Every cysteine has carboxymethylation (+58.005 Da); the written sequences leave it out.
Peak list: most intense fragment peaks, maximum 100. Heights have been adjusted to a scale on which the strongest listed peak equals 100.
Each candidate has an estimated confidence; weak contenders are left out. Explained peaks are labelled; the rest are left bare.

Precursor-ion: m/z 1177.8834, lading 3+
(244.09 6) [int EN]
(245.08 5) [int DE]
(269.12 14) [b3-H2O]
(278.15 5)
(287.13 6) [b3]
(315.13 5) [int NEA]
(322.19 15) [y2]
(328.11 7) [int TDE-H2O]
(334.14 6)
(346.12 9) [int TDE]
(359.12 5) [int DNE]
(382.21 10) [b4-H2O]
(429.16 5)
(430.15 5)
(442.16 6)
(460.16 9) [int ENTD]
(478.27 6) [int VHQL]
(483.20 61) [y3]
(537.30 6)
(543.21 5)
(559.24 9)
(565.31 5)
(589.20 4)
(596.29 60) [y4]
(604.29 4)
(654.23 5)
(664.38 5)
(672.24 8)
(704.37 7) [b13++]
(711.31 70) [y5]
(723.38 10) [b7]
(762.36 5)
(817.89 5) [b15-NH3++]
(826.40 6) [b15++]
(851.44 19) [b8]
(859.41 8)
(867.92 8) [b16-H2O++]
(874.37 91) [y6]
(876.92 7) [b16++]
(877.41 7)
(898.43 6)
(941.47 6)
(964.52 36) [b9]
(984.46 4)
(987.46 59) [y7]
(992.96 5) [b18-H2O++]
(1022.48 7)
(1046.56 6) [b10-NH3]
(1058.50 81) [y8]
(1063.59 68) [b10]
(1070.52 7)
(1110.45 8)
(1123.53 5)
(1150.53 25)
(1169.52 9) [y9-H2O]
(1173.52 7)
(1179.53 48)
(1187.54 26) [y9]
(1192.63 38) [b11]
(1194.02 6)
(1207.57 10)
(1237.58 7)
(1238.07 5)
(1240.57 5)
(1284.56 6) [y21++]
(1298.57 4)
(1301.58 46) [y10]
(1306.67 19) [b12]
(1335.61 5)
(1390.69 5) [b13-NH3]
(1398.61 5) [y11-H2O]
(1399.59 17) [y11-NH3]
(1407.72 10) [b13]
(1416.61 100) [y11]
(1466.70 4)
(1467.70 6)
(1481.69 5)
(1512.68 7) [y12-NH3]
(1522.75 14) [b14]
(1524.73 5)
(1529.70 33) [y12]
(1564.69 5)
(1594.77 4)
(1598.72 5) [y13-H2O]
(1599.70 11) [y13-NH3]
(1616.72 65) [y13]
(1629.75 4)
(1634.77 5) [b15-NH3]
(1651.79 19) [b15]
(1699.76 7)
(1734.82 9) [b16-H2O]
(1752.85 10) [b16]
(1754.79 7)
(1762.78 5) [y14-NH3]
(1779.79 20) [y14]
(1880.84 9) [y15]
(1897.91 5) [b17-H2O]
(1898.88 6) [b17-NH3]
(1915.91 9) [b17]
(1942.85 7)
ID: NATLSVHQLVENTDETYSIDNEALYDICFR
P(correct): 99%
Could also be: n/a
Chemical formula: C152H231N39O56S
Calculated mass: 3530.6148 Da
Error: +3.9 ppm
Bonds covered: 23 of 29

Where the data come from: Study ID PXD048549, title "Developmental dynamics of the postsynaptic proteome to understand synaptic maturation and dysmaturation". Species in the dataset: Callithrix jacchus and Mus musculus. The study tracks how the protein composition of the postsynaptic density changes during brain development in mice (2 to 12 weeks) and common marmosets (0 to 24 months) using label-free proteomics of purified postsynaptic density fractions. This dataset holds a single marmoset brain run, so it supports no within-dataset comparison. Postsynaptic density purified by differential and sucrose gradient centrifugation; reduction, carboxymethylation, desalting, trypsin digestion; nano-LC C18 250 min gradient on Q Exactive HF-X, positive mode, top-10 data-dependent acquisition, label-free quantification. Proteins were subjected to digestion with trypsin. Instrument = Q Exactive HF-X; fragmentation = HCD.